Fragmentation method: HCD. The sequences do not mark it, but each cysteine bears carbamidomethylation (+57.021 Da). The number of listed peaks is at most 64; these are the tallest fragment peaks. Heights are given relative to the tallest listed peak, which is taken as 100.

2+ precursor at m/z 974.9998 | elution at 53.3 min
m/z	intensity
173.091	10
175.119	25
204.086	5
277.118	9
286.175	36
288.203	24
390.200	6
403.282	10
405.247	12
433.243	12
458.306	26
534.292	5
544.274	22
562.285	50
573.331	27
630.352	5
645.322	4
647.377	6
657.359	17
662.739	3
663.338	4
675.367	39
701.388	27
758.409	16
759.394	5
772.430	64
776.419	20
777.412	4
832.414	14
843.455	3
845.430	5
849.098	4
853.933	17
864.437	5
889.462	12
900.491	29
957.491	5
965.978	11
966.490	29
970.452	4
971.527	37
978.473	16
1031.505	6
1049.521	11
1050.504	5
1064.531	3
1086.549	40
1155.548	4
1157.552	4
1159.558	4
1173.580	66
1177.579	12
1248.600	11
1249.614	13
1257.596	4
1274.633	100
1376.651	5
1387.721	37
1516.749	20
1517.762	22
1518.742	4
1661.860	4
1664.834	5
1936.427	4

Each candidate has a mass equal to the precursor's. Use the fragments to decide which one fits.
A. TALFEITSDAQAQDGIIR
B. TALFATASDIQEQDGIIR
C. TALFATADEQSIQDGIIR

Answer A: TALFEITSDAQAQDGIIR.

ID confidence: 99%
What each peak is: 173.091: b2, 175.119: y1, 277.118: internal FE, 286.175: b3, 288.203: y2, 390.200: internal LFE, 405.247: a4, 433.243: b4, 458.306: y4, 534.292: a5, 544.274: b5-H2O, 562.285: b5, 573.331: y5, 647.377: a6, 657.359: b6-H2O, 675.367: b6, 701.388: y6, 758.409: b7-H2O, 772.430: y7, 776.419: b7, 832.414: y15²⁺, 845.430: b8-H2O, 900.491: y8, 965.978: prec-H2O²⁺, 966.490: prec-NH3²⁺, 971.527: y9, 978.473: b9, 1031.505: b10-H2O, 1049.521: b10, 1086.549: y10, 1159.558: b11-H2O, 1173.580: y11, 1177.579: b11, 1248.600: b12, 1249.614: b12+i, 1257.596: y12-NH3, 1274.633: y12, 1376.651: b13, 1387.721: y13, 1516.749: y14, 1517.762: y14+i